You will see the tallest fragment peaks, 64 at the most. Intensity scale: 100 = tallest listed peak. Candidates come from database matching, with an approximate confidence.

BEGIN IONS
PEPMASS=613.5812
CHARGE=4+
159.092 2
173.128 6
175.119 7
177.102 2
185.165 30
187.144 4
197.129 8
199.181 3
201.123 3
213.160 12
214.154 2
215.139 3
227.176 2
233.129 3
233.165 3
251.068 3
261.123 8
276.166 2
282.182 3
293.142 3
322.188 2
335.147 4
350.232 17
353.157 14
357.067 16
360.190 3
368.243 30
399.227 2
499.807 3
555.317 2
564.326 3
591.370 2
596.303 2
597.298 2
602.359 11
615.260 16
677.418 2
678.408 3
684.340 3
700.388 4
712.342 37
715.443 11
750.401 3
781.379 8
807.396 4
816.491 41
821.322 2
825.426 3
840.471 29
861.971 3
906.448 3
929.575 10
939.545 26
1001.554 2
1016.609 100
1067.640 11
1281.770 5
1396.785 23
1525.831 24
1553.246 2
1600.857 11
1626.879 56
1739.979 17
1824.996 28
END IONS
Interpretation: SQHPYVLTEDTLKVYLNKFR
Confidence in the match: 0.99
Modified residues: none | Chemical formula: C113H175N29O32 | Precursor mass error: -0.0 ppm | Bond coverage: 14 of 19 | Observed mass: 2450.296 Da
Fragment assignments: 175.12 (y1); 322.19 (y2); 564.33 (y4); 677.42 (y5); 840.47 (y6); 939.55 (y7); 1067.64 (y8); 1281.77 (y10); 1396.79 (y11); 1525.83 (y12); 1626.88 (y13); 1739.98 (y14); 1001.55 (y16^2+); 700.39 (y17^3+); 353.16 (b3); 712.34 (b6); 825.43 (b7); 861.97 (y14-NH3^2+); 335.15 (b3-H2O); 360.19 (internal-PYV)

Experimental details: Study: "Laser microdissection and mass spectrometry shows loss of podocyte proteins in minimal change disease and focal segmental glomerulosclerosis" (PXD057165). The origin of the sample is Homo sapiens. Observational proteomic study comparing podocyte proteins in laser-microdissected glomeruli from kidney biopsies of adults with minimal change disease and primary focal segmental glomerulosclerosis against membranous nephropathy (proteinuric control) and time-zero kidney transplant biopsies (nonproteinuric control). Each case was processed and analysed separately by label-free LC-MS/MS. Sample details: material: kidney glomeruli (laser-microdissected, FFPE biopsy); clinical group: membranous nephropathy. The peptides result from digestion with trypsin. Instrument = Q Exactive.